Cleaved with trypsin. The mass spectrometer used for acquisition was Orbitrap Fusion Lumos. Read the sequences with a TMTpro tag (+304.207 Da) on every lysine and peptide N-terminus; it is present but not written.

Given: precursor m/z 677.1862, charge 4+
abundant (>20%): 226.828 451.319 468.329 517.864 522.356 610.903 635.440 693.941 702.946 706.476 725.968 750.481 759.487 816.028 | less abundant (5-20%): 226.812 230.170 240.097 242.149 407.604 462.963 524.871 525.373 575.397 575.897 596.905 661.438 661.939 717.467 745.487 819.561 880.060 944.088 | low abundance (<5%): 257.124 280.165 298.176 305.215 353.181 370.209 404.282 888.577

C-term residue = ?
Lysine [K].

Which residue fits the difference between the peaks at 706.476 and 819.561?
The gap amounts to 113.085; the matching residue is leucine or isoleucine (L/I) at residue mass 113.084.

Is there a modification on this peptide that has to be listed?
Modifications to report: none.

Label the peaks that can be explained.
m/z 451.319: y1 +K
m/z 522.356: y2 +A
m/z 635.440: y3 +I
m/z 706.476: y4 +A
m/z 819.561: y5 +I
m/z 404.282: b1 +V
m/z 468.329: b3 2+ +VK
m/z 517.864: b4 2+ +V
m/z 610.903: b5 2+ +W
m/z 702.946: b7 2+ +PS
m/z 759.487: b8 2+ +I
m/z 816.028: b9 2+ +L
m/z 880.060: b10 2+ +Q
m/z 944.088: b11 2+ +Q
m/z 693.941: b7-H2O 2+
m/z 750.481: b8-H2O 2+
m/z 242.149: internal LQ
m/z 257.124: internal QQ
m/z 280.165: internal PSI-H2O
m/z 298.176: internal PSI
m/z 370.209: internal LQQ
m/z 305.215: tag ion

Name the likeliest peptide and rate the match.
VVKVWPSILQQIAIAK, 99%

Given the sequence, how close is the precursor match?
Theoretical m/z 677.1870; mass error -1.2 ppm.

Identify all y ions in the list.
y1, y2, y3, y4 and y5.

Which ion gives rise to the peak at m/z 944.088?
At m/z 944.088 the ion is b11 2+, which denotes the first 11 residues (VVKVWPSILQQ), charge 2+.

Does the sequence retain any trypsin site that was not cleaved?
1, namely after K3.